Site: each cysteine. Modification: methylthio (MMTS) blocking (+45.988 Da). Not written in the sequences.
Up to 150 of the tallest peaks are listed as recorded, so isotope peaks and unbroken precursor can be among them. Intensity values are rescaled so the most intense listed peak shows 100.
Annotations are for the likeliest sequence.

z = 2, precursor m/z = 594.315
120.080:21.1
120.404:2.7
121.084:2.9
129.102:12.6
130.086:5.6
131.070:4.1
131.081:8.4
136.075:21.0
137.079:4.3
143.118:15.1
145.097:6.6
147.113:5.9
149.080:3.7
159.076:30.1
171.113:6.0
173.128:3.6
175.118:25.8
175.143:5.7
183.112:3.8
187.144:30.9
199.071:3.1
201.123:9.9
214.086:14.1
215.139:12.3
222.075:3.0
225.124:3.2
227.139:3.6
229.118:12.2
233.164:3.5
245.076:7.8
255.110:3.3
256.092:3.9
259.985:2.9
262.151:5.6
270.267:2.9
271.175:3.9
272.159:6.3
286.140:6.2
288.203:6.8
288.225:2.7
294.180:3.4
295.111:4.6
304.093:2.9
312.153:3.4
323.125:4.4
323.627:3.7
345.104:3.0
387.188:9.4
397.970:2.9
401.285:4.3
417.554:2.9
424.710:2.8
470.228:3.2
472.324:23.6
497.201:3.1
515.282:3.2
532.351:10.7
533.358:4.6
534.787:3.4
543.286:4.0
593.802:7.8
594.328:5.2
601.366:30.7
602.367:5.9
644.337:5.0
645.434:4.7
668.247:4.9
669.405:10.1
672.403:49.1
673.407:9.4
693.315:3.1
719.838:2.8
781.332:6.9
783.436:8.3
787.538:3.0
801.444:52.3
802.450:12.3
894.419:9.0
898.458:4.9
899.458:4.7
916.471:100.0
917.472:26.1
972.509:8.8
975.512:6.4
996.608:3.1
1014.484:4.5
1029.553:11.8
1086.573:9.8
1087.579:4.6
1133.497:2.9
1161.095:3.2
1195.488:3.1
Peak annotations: 175.12 is y1 | 288.20 is y2 | 401.29 is y3 | 472.32 is y4 | 601.37 is y5 | 672.40 is y6 | 801.44 is y7 | 916.47 is y8 | 1029.55 is y9 | 515.28 is y9++ | 1086.57 is y10 | 159.08 is b2 | 272.16 is b3 | 387.19 is b4 | 271.18 is y2-NH3 | 783.44 is y7-H2O | 898.46 is y8-H2O | 534.79 is y10-H2O++ | 131.08 is a2 | 143.12 is int GL-CO | 171.11 is int GL | 201.12 is int LD-CO | 229.12 is int LD | 245.08 is int DE | 286.14 is int GLD | 602.37 is y5 M+1 | 673.41 is y6 M+1 | 802.45 is y7 M+1 | 899.46 is y8-H2O M+1 | 917.47 is y8 M+1 | 1087.58 is y10 M+1
First choice: TGLDEAEALIR 99%
Formula: C50H86N14O19; Calculated mass: 1186.6194 Da; Matched intensity: 59%; Backbone bonds with an ion: 10 of 10; Observed mass: 1186.615 Da; Order not fixed by the main ion series: none

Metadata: Material from Marchantia polymorpha was analysed. Digestion: trypsin. MS/MS on Orbitrap Exploris 480, fragmentation by HCD.